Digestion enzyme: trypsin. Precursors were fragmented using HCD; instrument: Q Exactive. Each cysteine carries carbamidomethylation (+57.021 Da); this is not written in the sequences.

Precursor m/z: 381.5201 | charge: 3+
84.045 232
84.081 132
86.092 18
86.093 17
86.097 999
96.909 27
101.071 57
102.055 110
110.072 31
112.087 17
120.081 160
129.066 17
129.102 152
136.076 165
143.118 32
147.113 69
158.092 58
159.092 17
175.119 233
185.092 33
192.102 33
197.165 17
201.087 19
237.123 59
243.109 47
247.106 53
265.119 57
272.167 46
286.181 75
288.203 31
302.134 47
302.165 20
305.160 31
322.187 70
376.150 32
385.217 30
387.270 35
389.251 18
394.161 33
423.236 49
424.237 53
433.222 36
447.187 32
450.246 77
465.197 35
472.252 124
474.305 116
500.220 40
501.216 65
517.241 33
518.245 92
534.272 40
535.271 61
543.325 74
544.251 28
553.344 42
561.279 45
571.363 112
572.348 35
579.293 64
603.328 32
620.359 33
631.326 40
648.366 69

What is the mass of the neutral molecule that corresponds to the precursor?
1141.538 Da [(m/z − 1.00728) × 3].

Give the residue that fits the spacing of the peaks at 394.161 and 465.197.
The gap equals 71.036 and corresponds to alanine (A), which has a residue mass of 71.037.

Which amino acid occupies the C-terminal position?
Arginine, written R.

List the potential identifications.
YTEAVEQFR
Certainty: 99%

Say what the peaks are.
84.045 → immonium E-18
101.071 → immonium Q
102.055 → immonium E
112.087 → immonium R-17
120.081 → immonium F
136.076 → immonium Y
158.092 → y1-17
175.119 → y1
237.123 → a2
247.106 → b2-18
265.119 → b2
302.134 → internal-TEA
305.160 → y2-17
322.187 → y2
376.150 → b3-18
394.161 → b3
433.222 → y3-17
447.187 → b4-18
450.246 → y3
465.197 → b4
561.279 → y4-18
579.293 → y4

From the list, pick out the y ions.
y1, y2, y3 and y4.

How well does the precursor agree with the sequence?
The theoretical value, m/z 381.5207, yields a relative error of -1.7 ppm.